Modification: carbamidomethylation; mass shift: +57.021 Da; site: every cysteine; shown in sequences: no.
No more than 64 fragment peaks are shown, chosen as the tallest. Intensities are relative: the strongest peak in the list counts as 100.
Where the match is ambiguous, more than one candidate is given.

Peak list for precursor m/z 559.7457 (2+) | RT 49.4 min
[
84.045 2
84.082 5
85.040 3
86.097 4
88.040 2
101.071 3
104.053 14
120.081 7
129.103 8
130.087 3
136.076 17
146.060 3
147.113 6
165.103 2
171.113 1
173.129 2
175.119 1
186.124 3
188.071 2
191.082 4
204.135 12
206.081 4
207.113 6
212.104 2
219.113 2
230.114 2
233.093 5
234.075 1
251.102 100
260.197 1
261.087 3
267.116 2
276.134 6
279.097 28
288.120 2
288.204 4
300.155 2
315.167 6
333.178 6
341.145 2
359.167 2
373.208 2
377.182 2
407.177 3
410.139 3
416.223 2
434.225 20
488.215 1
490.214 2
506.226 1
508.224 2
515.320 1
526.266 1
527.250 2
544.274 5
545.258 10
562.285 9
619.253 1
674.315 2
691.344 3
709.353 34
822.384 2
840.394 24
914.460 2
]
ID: DYMFQTEGK
Posterior probability: 99%
PTMs: none
Chemical formula: C49H71N11O17S
Mass error: +1.6 ppm
Share of listed intensity explained: 83%
From protein: Endonuclease/exonuclease/phosphatase family protein (PBR_1850, D8DUU7)
Protein positions: 303-311
Species: Segatella baroniae
Precursor neutral mass: 1117.477 Da
Ion assignments: 251.102 is a2 | 709.353 is y6 | 279.097 is b2 | 840.394 is y7 | 434.225 is y4 | 136.076 is Y immonium | 104.053 is M immonium | 204.135 is y2 | 545.258 is y5-NH3 | 562.285 is y5 | 129.103 is y1-H2O | 120.081 is F immonium | 333.178 is y3 | 147.113 is y1 | 315.167 is y3-H2O | 276.134 is int FQ | 544.274 is y5-H2O | 84.082 is K-NH3 immonium | 101.071 is Q immonium | 407.177 is int MFQ | 410.139 is b3 | 130.087 is y1-NH3 | 691.344 is y6-H2O | 186.124 is y2-H2O | 261.087 is b2-H2O | 88.040 is a1 | 288.120 is int TEG | 212.104 is int QT-H2O | 508.224 is int MFQT | 377.182 is int FQT | 822.384 is y7-H2O | 84.045 is E-H2O immonium | 230.114 is int QT | 506.226 is int FQTE

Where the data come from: Species of origin: Segatella baroniae B14. The peptides come from proteins digested with trypsin. Precursors were fragmented using HCD; instrument: Q Exactive HF.